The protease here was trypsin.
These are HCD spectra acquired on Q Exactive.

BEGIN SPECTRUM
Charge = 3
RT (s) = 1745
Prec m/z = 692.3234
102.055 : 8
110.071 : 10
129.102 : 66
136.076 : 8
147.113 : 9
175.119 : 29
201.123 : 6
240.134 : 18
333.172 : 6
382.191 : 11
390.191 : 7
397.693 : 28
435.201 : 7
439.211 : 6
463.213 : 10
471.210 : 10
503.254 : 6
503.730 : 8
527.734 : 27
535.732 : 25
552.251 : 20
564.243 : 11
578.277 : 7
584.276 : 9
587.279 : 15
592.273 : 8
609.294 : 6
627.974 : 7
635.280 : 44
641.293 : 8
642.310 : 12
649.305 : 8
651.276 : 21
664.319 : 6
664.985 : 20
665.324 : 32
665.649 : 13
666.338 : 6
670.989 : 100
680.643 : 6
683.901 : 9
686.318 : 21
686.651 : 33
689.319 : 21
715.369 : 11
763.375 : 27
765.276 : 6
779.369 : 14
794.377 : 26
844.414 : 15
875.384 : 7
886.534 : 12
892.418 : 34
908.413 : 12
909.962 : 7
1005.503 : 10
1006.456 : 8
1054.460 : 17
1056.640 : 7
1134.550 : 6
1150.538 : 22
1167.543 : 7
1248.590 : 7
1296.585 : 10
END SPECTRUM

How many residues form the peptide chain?
16 residues in total.

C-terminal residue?
Arginine (R).

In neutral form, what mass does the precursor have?
M = (m/z − 1.00728) × 3 = 2073.948 Da.

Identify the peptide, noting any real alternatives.
EREHLEM[Oxidation]ELEKAEMER
Confidence in the match: 0.98

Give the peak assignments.
175.119 is y1, 435.201 is y3, 564.243 is y4, 635.280 is y5, 763.375 is y6, 382.191 is y6++, 892.418 is y7, 1005.503 is y8, 503.254 is y8++, 1134.550 is y9, 641.293 is y10++, 649.305 is y15+++, 552.251 is b4, 333.172 is b5++, 794.377 is b6, 397.693 is b6++, 471.210 is b7++, 535.732 is b8++, 592.273 is b9++, 875.384 is y7-NH3, 609.294 is y10-CH4SO++, 1006.456 is b8-CH4SO, 1248.590 is b10-CH4SO, 102.055 is a1, 670.989 is p-CH4SO+++, 686.318 is p-H2O+++, 686.651 is p-NH3+++, 110.071 is imm. H